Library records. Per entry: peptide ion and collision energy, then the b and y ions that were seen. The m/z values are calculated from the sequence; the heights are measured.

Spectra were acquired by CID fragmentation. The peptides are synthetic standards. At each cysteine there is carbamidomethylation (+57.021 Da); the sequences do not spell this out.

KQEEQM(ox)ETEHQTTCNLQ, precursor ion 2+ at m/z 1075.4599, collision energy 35
<peaks>
374.203[1] [y3]
386.203[3] [b3]
515.246[5] [b4]
534.234[4] [y4]
575.240[1] [b9++]
616.272[2] [y10++]
635.282[3] [y5]
643.305[1] [b5]
643.770[1] [b10++]
736.329[5] [y6]
758.323[1] [b12++]
790.340[2] [b6]
808.846[4] [b13++]
864.388[8] [y7]
882.862[1] [y14++]
919.383[10] [b7]
945.883[26] [b15++]
947.383[3] [y15++]
1001.447[25] [y8]
1002.425[100] [b16++]
1011.412[15] [y16++]
1020.430[2] [b8]
1130.490[4] [y9]
1149.473[11] [b9]
1231.537[7] [y10]
1286.532[21] [b10]
1360.580[2] [y11]
1414.590[15] [b11]
1507.615[3] [y12]
1515.638[9] [b12]
1616.686[5] [b13]
1635.674[3] [y13]
1764.716[1] [y14]
1776.716[1] [b14]
</peaks>

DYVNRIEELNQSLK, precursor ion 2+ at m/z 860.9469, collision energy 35
<peaks>
260.197[2] [y2]
279.098[2] [b2]
347.229[5] [y3]
378.166[1] [b3]
416.232[1] [y7++]
445.722[1] [b7++]
475.287[3] [y4]
492.209[1] [b4]
510.243[1] [b8++]
537.295[1] [y9++]
566.785[1] [b9++]
589.330[9] [y5]
615.346[2] [y10++]
623.807[1] [b10++]
648.310[7] [b5]
672.367[3] [y11++]
687.836[4] [b11++]
702.414[13] [y6]
721.902[7] [y12++]
731.352[4] [b12++]
761.394[8] [b6]
787.894[2] [b13++]
803.433[100] [y13++]
831.457[14] [y7]
890.437[22] [b7]
960.500[6] [y8]
1019.479[27] [b8]
1073.584[6] [y9]
1132.563[27] [b9]
1229.685[2] [y10]
1246.606[14] [b10]
1343.728[1] [y11]
1374.665[10] [b11]
1442.796[1] [y12]
1461.697[7] [b12]
1574.781[10] [b13]
</peaks>

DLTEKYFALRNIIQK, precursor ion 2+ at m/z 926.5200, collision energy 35
<peaks>
275.171[5] [y2]
330.166[5] [b3]
388.255[14] [y3]
459.209[4] [b4]
478.306[1] [y8++]
501.340[2] [y4]
541.282[1] [b9++]
551.840[2] [y9++]
587.304[6] [b5]
615.382[12] [y5]
619.332[5] [b10++]
633.372[5] [y10++]
676.354[5] [b11++]
697.419[36] [y11++]
732.896[29] [b12++]
750.367[31] [b6]
761.941[11] [y12++]
771.484[39] [y6]
789.438[21] [b13++]
812.464[27] [y13++]
853.467[56] [b14++]
869.007[100] [y14++]
884.568[31] [y7]
897.435[20] [b7]
955.605[41] [y8]
968.472[9] [b8]
1081.556[15] [b9]
1102.673[68] [y9]
1237.658[24] [b10]
1265.736[73] [y10]
1351.700[8] [b11]
1393.831[10] [y11]
1464.785[40] [b12]
1522.874[5] [y12]
1577.869[80] [b13]
1623.922[1] [y13]
1705.927[5] [b14]
</peaks>

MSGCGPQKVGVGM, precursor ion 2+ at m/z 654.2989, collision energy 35
<peaks>
207.080[25] [y2]
219.080[4] [b2]
276.101[2] [b3]
306.148[12] [y3]
363.170[21] [y4]
408.226[10] [y8++]
423.683[1] [b8++]
436.132[23] [b4]
436.737[8] [y9++]
462.238[28] [y5]
473.218[4] [b9++]
493.153[20] [b5]
501.728[24] [b10++]
516.752[16] [y10++]
545.263[50] [y11++]
551.263[95] [b11++]
579.773[56] [b12++]
588.779[31] [y12++]
590.206[46] [b6]
590.333[46] [y6]
718.265[28] [b7]
718.392[28] [y7]
815.444[46] [y8]
846.360[42] [b8]
872.466[52] [y9]
945.428[100] [b9]
1002.450[45] [b10]
1032.496[6] [y10]
1089.518[9] [y11]
1101.518[50] [b11]
1158.539[5] [b12]
1176.550[3] [y12]
</peaks>

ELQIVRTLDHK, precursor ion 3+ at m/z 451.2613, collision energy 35
<peaks>
142.589[1] [y2++]
147.113[1] [y1]
200.103[1] [y3++]
243.134[2] [b2]
284.172[20] [y2]
307.169[1] [y5++]
385.219[48] [y6++]
399.199[14] [y3]
420.751[1] [b7++]
434.754[84] [y7++]
477.293[1] [b8++]
484.277[1] [b4]
491.296[100] [y8++]
512.283[3] [y4]
534.806[7] [b9++]
555.325[27] [y9++]
583.345[1] [b5]
603.336[4] [b10++]
611.867[15] [y10++]
613.330[8] [y5]
739.446[1] [b6]
769.432[1] [y6]
</peaks>

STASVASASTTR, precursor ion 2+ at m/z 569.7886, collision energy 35
<peaks>
175.119[1] [y1]
189.087[2] [b2]
260.124[2] [b3]
276.167[6] [y2]
311.661[1] [y6++]
347.156[4] [b4]
347.180[4] [y7++]
377.214[37] [y3]
396.714[1] [y8++]
440.230[1] [y9++]
446.225[20] [b5]
464.246[41] [y4]
475.749[13] [y10++]
517.262[18] [b6]
526.273[1] [y11++]
535.283[30] [y5]
604.294[10] [b7]
622.315[62] [y6]
675.331[15] [b8]
693.353[100] [y7]
762.363[20] [b9]
792.421[11] [y8]
863.411[3] [b10]
879.453[11] [y9]
950.490[7] [y10]
964.458[1] [b11]
</peaks>

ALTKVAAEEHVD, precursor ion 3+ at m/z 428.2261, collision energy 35
<peaks>
134.045[1] [y1]
185.128[10] [b2]
233.113[1] [y2]
250.111[1] [y4++]
257.173[1] [b5++]
286.176[1] [b3]
292.692[1] [b6++]
314.632[2] [y5++]
328.211[2] [b7++]
350.151[6] [y6++]
370.172[5] [y3]
385.669[2] [y7++]
392.732[2] [b8++]
414.271[2] [b4]
435.204[1] [y8++]
457.253[1] [b9++]
499.215[8] [y4]
499.251[8] [y9++]
513.340[1] [b5]
525.783[1] [b10++]
549.775[100] [y10++]
575.317[3] [b11++]
584.377[2] [b6]
606.317[6] [y11++]
628.257[8] [y5]
655.414[1] [b7]
699.294[3] [y6]
770.332[1] [y7]
784.456[1] [b8]
869.400[1] [y8]
913.499[1] [b9]
</peaks>

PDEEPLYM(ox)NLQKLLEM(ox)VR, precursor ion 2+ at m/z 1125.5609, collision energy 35
<peaks>
342.130[2] [b3]
421.223[5] [y3]
471.172[15] [b4]
550.265[12] [y4]
568.225[2] [b5]
573.339[6] [y9++]
630.361[1] [y10++]
663.349[18] [y5]
681.309[9] [b6]
703.878[3] [y11++]
737.848[2] [b12++]
776.433[17] [y6]
785.410[10] [y12++]
794.390[3] [b13++]
841.952[5] [y13++]
844.372[16] [b7]
850.932[1] [b14++]
890.478[100] [y14++]
904.528[25] [y7]
915.453[9] [b15++]
955.000[17] [y15++]
988.971[6] [b16++]
991.408[10] [b8]
1019.521[96] [y16++]
1032.587[33] [y8]
1038.505[7] [b17++]
1077.035[16] [y17++]
1105.451[12] [b9]
1145.671[9] [y9]
1218.535[9] [b10]
1259.714[24] [y10]
1346.593[8] [b11]
1406.749[22] [y11]
1474.688[13] [b12]
1569.813[25] [y12]
1587.772[13] [b13]
1682.897[4] [y13]
1700.856[10] [b14]
1779.950[14] [y14]
1829.899[19] [b15]
1908.992[1] [y15]
1976.934[1] [b16]
</peaks>